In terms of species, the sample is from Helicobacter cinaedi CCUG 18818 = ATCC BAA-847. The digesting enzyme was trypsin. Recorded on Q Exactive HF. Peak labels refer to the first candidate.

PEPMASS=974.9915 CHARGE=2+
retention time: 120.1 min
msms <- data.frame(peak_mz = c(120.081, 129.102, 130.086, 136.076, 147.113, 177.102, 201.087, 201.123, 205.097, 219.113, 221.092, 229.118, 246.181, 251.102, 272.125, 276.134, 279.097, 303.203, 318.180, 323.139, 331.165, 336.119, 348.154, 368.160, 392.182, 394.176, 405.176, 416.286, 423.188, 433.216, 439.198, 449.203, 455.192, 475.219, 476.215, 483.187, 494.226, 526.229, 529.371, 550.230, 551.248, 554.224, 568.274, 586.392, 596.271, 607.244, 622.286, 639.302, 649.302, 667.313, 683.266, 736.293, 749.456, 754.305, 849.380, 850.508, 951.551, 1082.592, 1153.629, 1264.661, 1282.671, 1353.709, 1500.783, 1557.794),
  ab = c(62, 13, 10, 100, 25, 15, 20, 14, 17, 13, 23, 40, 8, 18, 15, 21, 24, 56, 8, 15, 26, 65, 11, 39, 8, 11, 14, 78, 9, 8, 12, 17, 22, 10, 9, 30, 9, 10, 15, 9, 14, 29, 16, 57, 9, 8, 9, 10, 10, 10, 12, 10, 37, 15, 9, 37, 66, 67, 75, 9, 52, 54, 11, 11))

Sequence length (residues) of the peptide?
Peptide length = 18 residues.

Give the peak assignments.
120.081	imm(F)
129.102	y1-H2O
130.086	y1-NH3
136.076	imm(Y)
147.113	y1
177.102	int(GF-CO)
201.087	int(AE)
201.123	a2
205.097	int(GF)
219.113	int(FA)
221.092	int(YG)
229.118	b2
246.181	y2
251.102	int(DY-CO)
272.125	int(AEA)
276.134	int(GFA)
279.097	int(DY)
303.203	y3
336.119	int(DYG)
348.154	int(FAE)
368.160	int(YGF)
392.182	b3
405.176	int(GFAE)
416.286	y4
423.188	int(TTYG)
439.198	int(YGFA)
449.203	b4
483.187	int(DYGF)
529.371	y5
568.274	a5
586.392	y6
596.271	b5
649.302	b6-H2O
667.313	b6
749.456	y7
849.380	b8-H2O
850.508	y8
951.551	y9
1082.592	y10
1153.629	y11
1264.661	y12-H2O
1282.671	y12
1353.709	y13
1500.783	y14
1557.794	y15

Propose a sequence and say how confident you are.
IDYGFAEAMTTYGIIGVK, probability 99%

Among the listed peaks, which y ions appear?
y1, y2, y3, y4, y5, y6, y7, y8, y9, y10, y11, y12, y13, y14 and y15.

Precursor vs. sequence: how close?
Referenced to the computed m/z of 974.9899, the error is +1.7 ppm.